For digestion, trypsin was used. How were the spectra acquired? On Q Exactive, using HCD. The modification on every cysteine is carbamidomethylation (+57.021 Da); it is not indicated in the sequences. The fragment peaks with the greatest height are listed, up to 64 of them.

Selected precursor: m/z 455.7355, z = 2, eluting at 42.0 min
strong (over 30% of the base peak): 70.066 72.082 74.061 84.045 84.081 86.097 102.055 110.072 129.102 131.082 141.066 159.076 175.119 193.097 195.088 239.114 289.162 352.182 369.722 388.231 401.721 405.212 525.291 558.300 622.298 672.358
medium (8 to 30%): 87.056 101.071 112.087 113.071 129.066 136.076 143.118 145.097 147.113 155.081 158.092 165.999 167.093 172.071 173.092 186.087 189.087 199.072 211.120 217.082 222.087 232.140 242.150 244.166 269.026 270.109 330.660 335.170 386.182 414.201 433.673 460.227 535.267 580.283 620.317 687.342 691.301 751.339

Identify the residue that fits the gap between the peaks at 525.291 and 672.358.
The observed gap, 147.067, agrees with the residue mass of phenylalanine (F), 147.068.

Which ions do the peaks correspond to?
a1: 74.061
imm H: 110.072
imm R-NH3: 112.087
y1-NH3: 158.092
y1: 175.119
a2: 211.120
b2: 239.114
b3: 386.182
y7 2+: 405.212
y5: 525.291
y6: 672.358

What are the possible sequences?
THFAAAHR
Assignment confidence: high
Other contenders: none found
Looks chimeric with: ASESM[Oxidation]VGGR (2+, m/z 455.21): b2 159.076, y2 232.140, y3 289.162, y4 388.231, y5 535.267, y6 622.298, y7 751.339